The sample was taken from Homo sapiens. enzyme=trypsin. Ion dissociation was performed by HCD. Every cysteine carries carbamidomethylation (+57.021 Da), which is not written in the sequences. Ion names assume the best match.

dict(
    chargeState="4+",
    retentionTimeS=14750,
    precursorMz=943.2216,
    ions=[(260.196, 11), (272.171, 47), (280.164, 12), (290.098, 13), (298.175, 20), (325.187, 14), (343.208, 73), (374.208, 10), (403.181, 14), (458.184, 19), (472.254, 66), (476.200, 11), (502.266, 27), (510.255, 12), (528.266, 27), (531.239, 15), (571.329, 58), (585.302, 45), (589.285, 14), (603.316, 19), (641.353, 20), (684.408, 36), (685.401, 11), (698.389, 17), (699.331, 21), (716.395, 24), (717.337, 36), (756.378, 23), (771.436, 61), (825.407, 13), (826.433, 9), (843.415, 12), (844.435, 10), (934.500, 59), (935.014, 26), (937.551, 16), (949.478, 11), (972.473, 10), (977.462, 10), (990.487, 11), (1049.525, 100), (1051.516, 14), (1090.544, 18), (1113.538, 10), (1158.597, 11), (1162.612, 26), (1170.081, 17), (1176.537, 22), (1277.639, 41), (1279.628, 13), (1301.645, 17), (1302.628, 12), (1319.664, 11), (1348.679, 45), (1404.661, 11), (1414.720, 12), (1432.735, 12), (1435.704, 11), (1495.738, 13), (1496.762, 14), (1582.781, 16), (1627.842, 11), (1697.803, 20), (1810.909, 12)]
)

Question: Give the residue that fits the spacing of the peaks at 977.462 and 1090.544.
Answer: Delta = 113.082; match: leucine or isoleucine (L/I) (residue mass 113.084).

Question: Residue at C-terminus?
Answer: Arginine, symbol R.

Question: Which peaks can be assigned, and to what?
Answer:
272.171: y2
343.208: y3
472.254: y4
571.329: y5
684.408: y6
771.436: y7
934.500: y8
1049.525: y9
1162.612: y10
1277.639: y11
1348.679: y12
1495.738: y13
1582.781: y14
1697.803: y15
1810.909: y16
476.200: b5
589.285: b6
717.337: b7
977.462: b9
1090.544: b10
1319.664: b12
1432.735: b13
458.184: b5-H2O
699.331: b7-H2O
1301.645: b12-H2O
1302.628: b12-NH3
1414.720: b13-H2O
280.164: int PVT-H2O
290.098: int SSD
298.175: int PVT
374.208: int PYL
403.181: int SSDL
502.266: int LQPY
528.266: int PVTTE
603.316: int PYLQT
641.353: int PVTTEI
716.395: int PYLQTL

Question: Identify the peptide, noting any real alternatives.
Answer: SVSSDLQPYLQTLPVTTEIDSFADIDYSLVEAPR
Reliability: near certain

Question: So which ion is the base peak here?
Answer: Identity of m/z 1049.525: y9 - the last 9 residues (DYSLVEAPR), charge 1+.

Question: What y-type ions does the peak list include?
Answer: y2, y3, y4, y5, y6, y7, y8, y9, y10, y11, y12, y13, y14, y15 and y16.

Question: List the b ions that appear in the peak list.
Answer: b5, b6, b7, b9, b10, b12 and b13.

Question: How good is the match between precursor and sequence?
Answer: Theoretical m/z = 943.2228, thus error = -1.3 ppm.